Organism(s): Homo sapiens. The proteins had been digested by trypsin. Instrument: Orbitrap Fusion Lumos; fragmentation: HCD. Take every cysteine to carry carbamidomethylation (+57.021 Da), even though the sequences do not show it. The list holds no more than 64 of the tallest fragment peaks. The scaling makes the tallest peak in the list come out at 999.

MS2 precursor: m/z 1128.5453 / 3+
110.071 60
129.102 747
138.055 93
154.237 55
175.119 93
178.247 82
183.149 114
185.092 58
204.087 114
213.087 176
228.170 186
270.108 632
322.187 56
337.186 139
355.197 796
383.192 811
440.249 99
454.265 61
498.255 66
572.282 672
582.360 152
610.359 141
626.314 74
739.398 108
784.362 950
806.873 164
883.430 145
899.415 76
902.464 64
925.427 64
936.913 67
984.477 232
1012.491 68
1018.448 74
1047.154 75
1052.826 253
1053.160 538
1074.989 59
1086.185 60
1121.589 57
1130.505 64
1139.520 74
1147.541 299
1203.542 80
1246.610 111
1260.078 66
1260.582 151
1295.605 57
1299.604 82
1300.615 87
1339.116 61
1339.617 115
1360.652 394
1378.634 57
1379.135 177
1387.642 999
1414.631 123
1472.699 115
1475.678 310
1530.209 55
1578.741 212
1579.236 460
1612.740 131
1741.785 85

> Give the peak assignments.
y23++ 1387.642
y6 784.362
PDGL internal 383.192
GLPS internal 355.197
y4 572.282
PDG internal 270.108
y27+++ isotope 1053.160
y27++ isotope 1579.236
y11 1360.652
y12 1475.678
y9 1147.541
y27+++ 1052.826
y8 984.477
y27++ 1578.741
b2 228.170
y23-NH3++ 1379.135
PD internal 213.087
y13++ 806.873
a6 582.360
y20++ isotope 1260.582
y7 883.430
b6 610.359
y13 1612.740
y22++ isotope 1339.617
y25++ 1472.699
y10 1246.610
b4 440.249
y1 175.119
y14 1741.785
y19++ 1203.542
PSALEQ internal 626.314
y16++ 1018.448
b18++ 1012.491
y15++ 936.913
PSALE internal 498.255
y20++ 1260.078
y9-NH3 1130.505
y22++ 1339.116
immonium H 110.071
y17++ 1074.989
PS internal 185.092
y21++ 1295.605
y23-H2O++ 1378.634
y2 322.187
y26++ 1530.209

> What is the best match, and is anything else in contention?
1. KVPDGLPSALEQLYMEHN[Deamidated]NVYTVPDSYFR | 99%